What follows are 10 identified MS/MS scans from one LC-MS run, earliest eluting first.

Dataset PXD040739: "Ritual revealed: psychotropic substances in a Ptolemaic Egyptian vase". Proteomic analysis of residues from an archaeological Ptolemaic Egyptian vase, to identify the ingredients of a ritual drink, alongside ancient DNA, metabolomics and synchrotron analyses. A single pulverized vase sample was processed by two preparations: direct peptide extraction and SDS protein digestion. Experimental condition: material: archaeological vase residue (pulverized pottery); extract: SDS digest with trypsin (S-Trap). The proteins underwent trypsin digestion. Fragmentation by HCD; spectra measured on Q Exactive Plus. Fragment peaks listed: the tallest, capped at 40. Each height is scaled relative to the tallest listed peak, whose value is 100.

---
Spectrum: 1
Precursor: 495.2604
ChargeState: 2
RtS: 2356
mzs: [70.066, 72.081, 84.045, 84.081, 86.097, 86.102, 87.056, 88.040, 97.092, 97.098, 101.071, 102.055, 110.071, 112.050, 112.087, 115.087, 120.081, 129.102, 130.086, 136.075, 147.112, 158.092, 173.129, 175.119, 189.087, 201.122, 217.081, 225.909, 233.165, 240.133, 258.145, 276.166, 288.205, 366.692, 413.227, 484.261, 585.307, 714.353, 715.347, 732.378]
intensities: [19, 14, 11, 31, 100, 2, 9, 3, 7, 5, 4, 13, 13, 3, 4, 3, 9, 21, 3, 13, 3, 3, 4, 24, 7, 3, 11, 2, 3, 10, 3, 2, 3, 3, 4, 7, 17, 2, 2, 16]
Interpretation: GSIFTAHTR
How sure: 0.99
Elemental formula: C43H68N14O13
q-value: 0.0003
Order not shown by the fragments: G1-I3
Peak identities: 86.097 L/I immonium | 110.071 H immonium | 112.087 R-17 immonium | 120.081 F immonium | 158.092 y1-17 | 173.129 int(SI-28) | 175.119 y1 | 201.122 int(SI) | 240.133 b3-18 | 258.145 b3 | 276.166 y2 | 366.692 y6^2 | 413.227 y3 | 484.261 y4 | 585.307 y5 | 714.353 b7 | 715.347 y6-17 | 732.378 y6

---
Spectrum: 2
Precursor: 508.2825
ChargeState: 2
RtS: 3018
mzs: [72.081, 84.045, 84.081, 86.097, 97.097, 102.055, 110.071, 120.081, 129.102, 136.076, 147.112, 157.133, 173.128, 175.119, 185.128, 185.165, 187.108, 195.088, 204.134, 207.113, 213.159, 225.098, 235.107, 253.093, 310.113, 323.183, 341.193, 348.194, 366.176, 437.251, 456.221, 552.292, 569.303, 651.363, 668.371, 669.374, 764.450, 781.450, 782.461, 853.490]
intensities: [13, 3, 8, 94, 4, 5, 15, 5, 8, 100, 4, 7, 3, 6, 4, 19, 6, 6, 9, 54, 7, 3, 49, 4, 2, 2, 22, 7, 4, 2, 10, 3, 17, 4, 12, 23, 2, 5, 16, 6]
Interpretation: YAIVLDHGK
How sure: 0.99
Elemental formula: C47H74N12O13
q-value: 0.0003
Order not shown by the fragments: Y1-A2
Peak identities: 72.081 V immonium | 84.081 K-17 immonium | 86.097 L/I immonium | 110.071 H immonium | 129.102 y1-18 | 136.076 Y immonium | 147.112 y1 | 157.133 int(AI-28) | 185.128 int(AI) | 185.165 int(IV-28) | 187.108 y2-17 | 195.088 int(HG) | 204.134 y2 | 207.113 a2 | 213.159 int(IV) | 225.098 int(DH-28) | 235.107 b2 | 253.093 int(DH) | 310.113 int(DHG) | 323.183 y3-18 | 341.193 y3 | 348.194 b3 | 366.176 int(LDH) | 456.221 y4 | 569.303 y5 | 668.371 y6 | 781.450 y7

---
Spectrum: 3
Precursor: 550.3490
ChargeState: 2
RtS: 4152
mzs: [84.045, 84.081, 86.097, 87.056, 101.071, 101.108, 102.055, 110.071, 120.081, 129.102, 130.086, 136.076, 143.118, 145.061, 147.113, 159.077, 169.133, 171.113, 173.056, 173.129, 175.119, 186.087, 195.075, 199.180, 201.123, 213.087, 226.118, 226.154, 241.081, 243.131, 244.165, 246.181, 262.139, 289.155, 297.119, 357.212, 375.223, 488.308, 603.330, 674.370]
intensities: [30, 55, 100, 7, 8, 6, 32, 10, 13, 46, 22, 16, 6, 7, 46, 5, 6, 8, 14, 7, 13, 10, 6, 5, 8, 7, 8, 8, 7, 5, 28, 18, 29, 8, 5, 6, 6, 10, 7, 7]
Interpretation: KPVGVYVLPK
How sure: 0.90
Elemental formula: C54H90N12O12
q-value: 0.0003
Order not shown by the fragments: K1-P2, V3-L8
Peak identities: 84.081 K-17 immonium | 86.097 L/I immonium | 101.108 a1 | 129.102 y1-18 | 130.086 y1-17 | 136.076 Y immonium | 147.113 y1 | 226.154 b2 | 244.165 y2

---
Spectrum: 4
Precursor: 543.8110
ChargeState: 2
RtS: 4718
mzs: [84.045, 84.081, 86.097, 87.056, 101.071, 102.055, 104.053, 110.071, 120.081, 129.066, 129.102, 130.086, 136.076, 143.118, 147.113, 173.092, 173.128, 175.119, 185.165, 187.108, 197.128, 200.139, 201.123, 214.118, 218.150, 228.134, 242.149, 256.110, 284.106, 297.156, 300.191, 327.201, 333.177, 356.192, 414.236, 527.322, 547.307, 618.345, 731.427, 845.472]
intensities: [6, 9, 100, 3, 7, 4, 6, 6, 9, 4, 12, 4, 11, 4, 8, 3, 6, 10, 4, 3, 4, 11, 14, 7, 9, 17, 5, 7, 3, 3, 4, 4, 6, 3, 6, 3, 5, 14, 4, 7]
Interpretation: GAINIATIDAK
How sure: 0.99
Elemental formula: C47H83N13O16
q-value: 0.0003
Order not shown by the fragments: G1-A2, T7-I8
Peak identities: 84.081 K-17 immonium | 86.097 L/I immonium | 87.056 N immonium | 101.071 a2 | 129.066 b2 | 129.102 y1-18 | 130.086 y1-17 | 147.113 y1 | 173.092 int(AT) | 200.139 y2-18 | 201.123 y2-17 | 218.150 y2 | 228.134 int(IN) | 242.149 b3 | 333.177 y3 | 356.192 b4 | 414.236 y8-18^2 | 547.307 y5 | 618.345 y6 | 731.427 y7 | 845.472 y8

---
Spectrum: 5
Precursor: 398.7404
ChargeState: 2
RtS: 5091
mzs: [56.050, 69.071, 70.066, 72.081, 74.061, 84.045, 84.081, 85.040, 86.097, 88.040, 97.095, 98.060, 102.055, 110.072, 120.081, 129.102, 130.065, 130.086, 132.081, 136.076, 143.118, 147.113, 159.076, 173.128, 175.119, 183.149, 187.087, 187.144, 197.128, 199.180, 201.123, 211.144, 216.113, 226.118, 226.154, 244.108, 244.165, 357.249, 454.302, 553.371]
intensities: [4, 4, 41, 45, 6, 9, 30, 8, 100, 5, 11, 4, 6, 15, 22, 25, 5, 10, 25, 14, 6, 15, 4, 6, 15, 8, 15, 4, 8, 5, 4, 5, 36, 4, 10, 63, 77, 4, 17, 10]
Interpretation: GWVPLPK
How sure: 0.98
Elemental formula: C40H61N9O8
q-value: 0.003
Order not shown by the fragments: G1-W2
Peak identities: 70.066 P immonium | 72.081 V immonium | 84.081 K-17 immonium | 86.097 L/I immonium | 129.102 y1-18 | 130.086 y1-17 | 147.113 y1 | 183.149 int(PL-28) | 197.128 int(VP) | 211.144 int(PL) | 216.113 a2 | 226.154 y2-18 | 244.108 b2 | 244.165 y2 | 357.249 y3 | 454.302 y4 | 553.371 y5

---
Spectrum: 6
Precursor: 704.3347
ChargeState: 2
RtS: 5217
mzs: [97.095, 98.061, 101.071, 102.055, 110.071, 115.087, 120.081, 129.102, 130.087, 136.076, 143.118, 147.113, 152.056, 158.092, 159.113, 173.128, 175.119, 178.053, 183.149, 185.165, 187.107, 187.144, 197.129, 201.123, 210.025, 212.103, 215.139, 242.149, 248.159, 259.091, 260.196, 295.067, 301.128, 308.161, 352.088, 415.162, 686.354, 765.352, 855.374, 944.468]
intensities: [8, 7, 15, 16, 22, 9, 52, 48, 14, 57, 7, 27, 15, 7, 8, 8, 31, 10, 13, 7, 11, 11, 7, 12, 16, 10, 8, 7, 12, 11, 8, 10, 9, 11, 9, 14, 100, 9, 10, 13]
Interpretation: NPLEVYVDDDTK
How sure: 0.90
Elemental formula: C61H94N14O24
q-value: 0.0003
Order not shown by the fragments: N1-P2, L3-V5, Y6-D10
Peak identities: 102.055 E immonium | 129.102 y1-18 | 130.087 y1-17 | 136.076 Y immonium | 147.113 y1 | 212.103 b2 | 248.159 y2 | 308.161 b3-17 | 855.374 y7

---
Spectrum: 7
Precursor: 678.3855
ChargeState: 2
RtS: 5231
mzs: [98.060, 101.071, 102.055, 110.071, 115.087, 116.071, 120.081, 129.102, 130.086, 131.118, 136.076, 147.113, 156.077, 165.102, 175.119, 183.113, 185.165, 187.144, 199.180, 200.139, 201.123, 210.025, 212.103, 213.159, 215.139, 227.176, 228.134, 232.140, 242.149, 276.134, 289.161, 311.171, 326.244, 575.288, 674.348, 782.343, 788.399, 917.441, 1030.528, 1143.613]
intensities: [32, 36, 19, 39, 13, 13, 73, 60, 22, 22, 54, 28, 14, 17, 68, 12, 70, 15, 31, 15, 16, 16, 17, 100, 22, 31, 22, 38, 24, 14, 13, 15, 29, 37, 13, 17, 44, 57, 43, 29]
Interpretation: VLLLENVNQTGR
How sure: 0.99
Elemental formula: C58H102N18O19
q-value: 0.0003
Order not shown by the fragments: V1-L2, N6-V7, N8-T10
Peak identities: 101.071 Q immonium | 102.055 E immonium | 175.119 y1 | 185.165 a2 | 199.180 int(LL-28) | 213.159 b2 | 227.176 int(LL) | 232.140 y2 | 326.244 b3 | 575.288 y5 | 788.399 y7 | 917.441 y8 | 1030.528 y9 | 1143.613 y10

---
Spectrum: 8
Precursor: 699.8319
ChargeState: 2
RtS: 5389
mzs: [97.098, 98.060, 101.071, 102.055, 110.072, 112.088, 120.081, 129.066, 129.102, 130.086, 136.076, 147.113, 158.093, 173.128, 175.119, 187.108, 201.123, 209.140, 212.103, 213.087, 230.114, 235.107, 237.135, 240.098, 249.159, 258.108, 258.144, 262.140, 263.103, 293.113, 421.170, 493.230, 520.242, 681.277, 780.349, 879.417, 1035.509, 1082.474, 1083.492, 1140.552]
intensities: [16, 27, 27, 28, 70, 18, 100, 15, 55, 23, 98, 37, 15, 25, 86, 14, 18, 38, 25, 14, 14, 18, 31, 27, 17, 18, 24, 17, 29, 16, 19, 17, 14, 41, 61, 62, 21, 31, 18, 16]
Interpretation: FDTGVVC(cam)MVTGGR
How sure: 0.99
Elemental formula: C58H95N17O19S2
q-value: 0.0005
Order not shown by the fragments: F1-D2, C7-G12
Peak identities: 112.088 R-17 immonium | 120.081 F immonium | 158.093 y1-17 | 175.119 y1 | 235.107 a2 | 258.144 int(TGV) | 263.103 b2 | 421.170 b4 | 520.242 b5 | 780.349 y7 | 879.417 y8 | 1035.509 y10

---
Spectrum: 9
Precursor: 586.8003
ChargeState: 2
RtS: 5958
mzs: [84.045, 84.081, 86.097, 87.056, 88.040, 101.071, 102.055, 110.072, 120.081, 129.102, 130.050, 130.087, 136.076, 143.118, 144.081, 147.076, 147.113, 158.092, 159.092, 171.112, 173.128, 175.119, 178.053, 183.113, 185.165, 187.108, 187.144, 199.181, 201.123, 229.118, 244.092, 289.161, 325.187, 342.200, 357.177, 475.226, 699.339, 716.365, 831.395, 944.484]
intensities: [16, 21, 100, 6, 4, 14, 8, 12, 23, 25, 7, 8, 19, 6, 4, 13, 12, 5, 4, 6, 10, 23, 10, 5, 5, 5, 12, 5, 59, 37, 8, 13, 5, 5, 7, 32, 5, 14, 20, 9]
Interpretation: DLLDQIGEGGR
How sure: 0.99
Elemental formula: C48H81N15O19
Order not shown by the fragments: D1-L2, Q5-I6, G7-E8
Peak identities: 84.045 E-18 immonium | 86.097 L/I immonium | 88.040 a1 | 101.071 Q immonium | 102.055 E immonium | 143.118 int(IG-28) | 158.092 y1-17 | 171.112 int(IG) | 175.119 y1 | 201.123 a2 | 229.118 b2 | 244.092 int(DQ) | 289.161 y3 | 342.200 b3 | 357.177 int(LDQ) | 475.226 y5 | 699.339 y7-17 | 716.365 y7 | 831.395 y8 | 944.484 y9

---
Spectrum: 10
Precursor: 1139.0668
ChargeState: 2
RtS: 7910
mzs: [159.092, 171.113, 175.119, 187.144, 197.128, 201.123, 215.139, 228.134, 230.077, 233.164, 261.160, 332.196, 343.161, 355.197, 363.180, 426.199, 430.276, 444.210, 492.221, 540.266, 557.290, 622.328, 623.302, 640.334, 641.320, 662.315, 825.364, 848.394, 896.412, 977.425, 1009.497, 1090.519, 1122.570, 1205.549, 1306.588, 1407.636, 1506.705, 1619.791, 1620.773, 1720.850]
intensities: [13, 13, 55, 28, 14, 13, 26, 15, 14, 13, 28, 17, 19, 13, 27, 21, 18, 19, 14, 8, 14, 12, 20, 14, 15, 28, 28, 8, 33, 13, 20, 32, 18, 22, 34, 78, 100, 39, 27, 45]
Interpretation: TLDNLTIVTTDLEQEVEGMR
How sure: 0.99
Elemental formula: C95H161N25O37S
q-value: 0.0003
Order not shown by the fragments: T1-L2, D3-N4, Q14-V16, G18-M19
Peak identities: 175.119 y1 | 187.144 a2 | 197.128 b2-18 | 201.123 int(VT) | 215.139 b2 | 228.134 int(NL) | 230.077 int(DN) | 343.161 int(LDN) | 363.180 y3 | 426.199 b4-18 | 444.210 b4 | 492.221 y4 | 540.266 b5-17 | 557.290 b5 | 640.334 b6-18 | 641.320 b6-17 | 848.394 y7 | 977.425 y8 | 1090.519 y9 | 1205.549 y10 | 1306.588 y11 | 1407.636 y12 | 1506.705 y13 | 1619.791 y14 | 1720.850 y15